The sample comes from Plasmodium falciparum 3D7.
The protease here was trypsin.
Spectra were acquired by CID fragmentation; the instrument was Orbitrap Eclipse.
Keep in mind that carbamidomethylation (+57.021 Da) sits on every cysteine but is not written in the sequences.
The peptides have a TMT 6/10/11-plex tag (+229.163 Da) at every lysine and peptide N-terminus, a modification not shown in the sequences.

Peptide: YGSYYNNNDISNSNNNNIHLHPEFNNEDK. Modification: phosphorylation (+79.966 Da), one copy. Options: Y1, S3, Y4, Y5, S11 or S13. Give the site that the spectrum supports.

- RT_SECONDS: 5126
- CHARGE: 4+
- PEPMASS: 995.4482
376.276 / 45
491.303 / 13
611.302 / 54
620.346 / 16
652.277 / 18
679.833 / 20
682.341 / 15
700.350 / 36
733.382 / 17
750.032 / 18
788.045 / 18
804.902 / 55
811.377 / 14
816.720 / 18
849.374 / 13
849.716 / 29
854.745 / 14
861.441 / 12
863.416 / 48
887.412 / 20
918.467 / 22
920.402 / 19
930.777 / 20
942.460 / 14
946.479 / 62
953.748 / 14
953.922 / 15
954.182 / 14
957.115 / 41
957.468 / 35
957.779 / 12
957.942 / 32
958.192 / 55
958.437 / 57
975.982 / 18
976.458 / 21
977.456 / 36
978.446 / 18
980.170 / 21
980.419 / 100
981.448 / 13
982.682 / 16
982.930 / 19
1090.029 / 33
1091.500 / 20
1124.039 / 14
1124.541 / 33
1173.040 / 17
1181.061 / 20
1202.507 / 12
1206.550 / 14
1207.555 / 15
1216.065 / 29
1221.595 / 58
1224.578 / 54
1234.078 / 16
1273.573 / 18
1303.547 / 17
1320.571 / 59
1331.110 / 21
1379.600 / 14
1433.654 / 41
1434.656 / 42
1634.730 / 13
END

The site that agrees with y17++ at 1173.040 and b12 at 1634.730 is S13 and not S11. There is a fit between b5 at 863.416, b9 at 1320.571 and b10 at 1433.654 and S13, and none between b5 at 863.416, b9 at 1320.571 and b10 at 1433.654 and Y5. Localization to S13 is in line with b5 at 863.416, b9 at 1320.571 and b10 at 1433.654; localization to Y4 is not. The position is S13, as in YGSYYNNNDISNS(+79.97)NNNNIHLHPEFNNEDK.

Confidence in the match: 95%
Fragment assignments: 376.276 [y1] | 491.303 [y2] | 611.302 [y8++] | 620.346 [y3] | 679.833 [y9++] | 682.341 [b4-H2O] | 700.350 [b4] | 804.902 [y11++] | 849.374 [y19+++] | 849.716 [y19+++ isotope] | 861.441 [y12++] | 863.416 [b5] | 918.467 [y13++] | 977.456 [b6] | 1091.500 [b7] | 1124.039 [y17-H3PO4++] | 1124.541 [y7] | 1173.040 [y17++] | 1181.061 [y18-H3PO4++] | 1221.595 [y8] | 1224.578 [y19-H3PO4++] | 1273.573 [y19++] | 1303.547 [b9-NH3] | 1320.571 [b9] | 1379.600 [b21++] | 1433.654 [b10] | 1434.656 [b10 isotope] | 1634.730 [b12]